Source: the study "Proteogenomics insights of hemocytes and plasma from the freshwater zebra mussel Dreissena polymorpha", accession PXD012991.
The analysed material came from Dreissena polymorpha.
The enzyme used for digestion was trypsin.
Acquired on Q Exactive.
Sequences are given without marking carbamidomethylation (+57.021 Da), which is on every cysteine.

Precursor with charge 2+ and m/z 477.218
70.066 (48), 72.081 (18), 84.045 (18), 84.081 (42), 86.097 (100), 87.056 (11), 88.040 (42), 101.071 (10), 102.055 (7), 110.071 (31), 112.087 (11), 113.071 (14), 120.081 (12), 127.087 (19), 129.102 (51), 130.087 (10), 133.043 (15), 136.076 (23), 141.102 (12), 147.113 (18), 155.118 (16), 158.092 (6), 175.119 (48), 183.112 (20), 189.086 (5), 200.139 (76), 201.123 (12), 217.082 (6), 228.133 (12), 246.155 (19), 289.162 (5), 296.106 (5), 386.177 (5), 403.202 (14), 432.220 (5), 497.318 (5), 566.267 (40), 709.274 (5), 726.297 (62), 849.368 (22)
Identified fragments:
L/I immonium: 86.097
a1: 87.056
R-NH3 immonium: 112.087
C(cam) immonium: 133.043
Y immonium: 136.076
y1-NH3: 158.092
y1: 175.119
a2: 200.139
b2: 228.133
y2: 289.162
y3-NH3: 386.177
y3: 403.202
y4: 566.267
y5-NH3: 709.274
y5: 726.297
First choice: NLCYNNR
Estimated probability: 0.99
Calculated mass: 952.4185 Da
Matched intensity: 48%
Cleavages seen: 5 of 6
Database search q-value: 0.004
Protein match: Proteasome subunit beta (DPMN_124195, A0A9D4GT30)
Position in protein: 119-125
Organism: Dreissena polymorpha